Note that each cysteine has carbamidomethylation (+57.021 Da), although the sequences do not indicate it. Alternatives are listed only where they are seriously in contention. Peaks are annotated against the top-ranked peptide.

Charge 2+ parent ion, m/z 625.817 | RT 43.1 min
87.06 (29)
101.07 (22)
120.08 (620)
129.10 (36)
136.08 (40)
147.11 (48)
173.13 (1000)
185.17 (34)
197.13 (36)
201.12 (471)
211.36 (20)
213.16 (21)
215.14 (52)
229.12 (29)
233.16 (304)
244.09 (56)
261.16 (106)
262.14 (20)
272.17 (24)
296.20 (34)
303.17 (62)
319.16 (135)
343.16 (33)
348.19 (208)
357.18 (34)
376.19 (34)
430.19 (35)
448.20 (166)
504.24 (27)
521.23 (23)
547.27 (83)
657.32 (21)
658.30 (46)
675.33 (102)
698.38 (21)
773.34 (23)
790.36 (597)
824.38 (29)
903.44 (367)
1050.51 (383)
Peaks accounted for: Q immonium (101.07); F immonium (120.08); y1-H2O (129.10); y1 (147.11); a2 (173.13); b2 (201.12); internal ID (229.12); internal LF-CO (233.16); internal DQ (244.09); internal LF (261.16); y2 (262.14); y3 (319.16); internal DQV (343.16); b3 (348.19); internal IDQ (357.18); internal FID (376.19); y4-H2O (430.19); y4 (448.20); internal FIDQ (504.24); y5 (547.27); y6-H2O (657.32); y6-NH3 (658.30); y6 (675.33); y7-NH3 (773.34); y7 (790.36); y8 (903.44); y9 (1050.51)
Candidate: SLFIDQVEGDK, very strong, 99%
Modified residues: none; Molecular formula: C55H87N13O20; Matched intensity: 92%; Protein's organism: Synechocystis sp.; Measured neutral mass: 1249.619 Da; Cleavage: one end was not made by the enzyme

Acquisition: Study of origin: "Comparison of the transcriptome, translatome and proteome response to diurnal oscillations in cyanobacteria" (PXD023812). The biological material was derived from Synechocystis sp. PCC 6803 substr. GT-I. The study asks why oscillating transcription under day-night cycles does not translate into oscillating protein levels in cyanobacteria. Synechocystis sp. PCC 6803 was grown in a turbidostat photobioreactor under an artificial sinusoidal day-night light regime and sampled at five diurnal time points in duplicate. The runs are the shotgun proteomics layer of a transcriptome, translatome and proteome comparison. Sample conditions: strain: PCC 6803 substrain GT-I; material: cells; medium: BG-11; setting: turbidostat photobioreactor, artificial day-night light regime, 7% CO2. Proteins were proteolysed with trypsin. Acquisition: HCD on Q Exactive HF.